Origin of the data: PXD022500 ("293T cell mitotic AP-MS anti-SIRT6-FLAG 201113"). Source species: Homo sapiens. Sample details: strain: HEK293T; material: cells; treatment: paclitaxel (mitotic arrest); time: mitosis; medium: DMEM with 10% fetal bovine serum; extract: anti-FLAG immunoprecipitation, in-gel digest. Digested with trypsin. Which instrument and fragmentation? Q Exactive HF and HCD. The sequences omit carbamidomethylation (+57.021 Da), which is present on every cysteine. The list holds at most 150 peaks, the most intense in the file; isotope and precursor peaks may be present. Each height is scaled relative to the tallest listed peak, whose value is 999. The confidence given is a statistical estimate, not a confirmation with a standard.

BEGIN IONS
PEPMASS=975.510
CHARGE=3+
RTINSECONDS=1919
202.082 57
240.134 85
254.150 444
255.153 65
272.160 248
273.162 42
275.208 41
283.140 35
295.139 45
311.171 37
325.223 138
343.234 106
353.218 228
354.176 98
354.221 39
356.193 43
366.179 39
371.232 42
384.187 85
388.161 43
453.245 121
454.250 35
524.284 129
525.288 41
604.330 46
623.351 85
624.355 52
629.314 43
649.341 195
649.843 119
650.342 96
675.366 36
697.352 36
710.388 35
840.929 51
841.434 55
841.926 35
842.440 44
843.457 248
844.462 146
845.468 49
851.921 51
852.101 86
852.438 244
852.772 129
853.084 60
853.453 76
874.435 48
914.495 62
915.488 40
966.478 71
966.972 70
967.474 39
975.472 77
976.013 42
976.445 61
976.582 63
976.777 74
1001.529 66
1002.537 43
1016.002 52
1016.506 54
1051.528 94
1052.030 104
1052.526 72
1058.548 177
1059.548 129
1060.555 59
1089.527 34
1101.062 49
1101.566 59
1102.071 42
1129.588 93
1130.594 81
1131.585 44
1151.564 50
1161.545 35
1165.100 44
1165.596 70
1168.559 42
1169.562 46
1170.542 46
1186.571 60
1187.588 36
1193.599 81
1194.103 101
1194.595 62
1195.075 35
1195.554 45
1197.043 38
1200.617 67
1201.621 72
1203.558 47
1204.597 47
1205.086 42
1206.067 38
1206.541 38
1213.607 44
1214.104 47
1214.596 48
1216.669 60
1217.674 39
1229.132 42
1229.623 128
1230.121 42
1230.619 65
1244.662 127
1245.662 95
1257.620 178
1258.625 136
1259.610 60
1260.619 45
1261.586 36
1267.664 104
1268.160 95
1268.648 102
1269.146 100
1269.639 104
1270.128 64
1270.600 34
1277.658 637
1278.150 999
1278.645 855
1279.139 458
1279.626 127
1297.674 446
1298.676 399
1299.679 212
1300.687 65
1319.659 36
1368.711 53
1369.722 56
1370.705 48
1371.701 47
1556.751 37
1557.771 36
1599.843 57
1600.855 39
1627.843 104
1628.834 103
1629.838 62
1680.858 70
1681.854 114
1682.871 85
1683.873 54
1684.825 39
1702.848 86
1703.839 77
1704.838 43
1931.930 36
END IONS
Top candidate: not identified
Precursor neutral mass: 2923.508 Da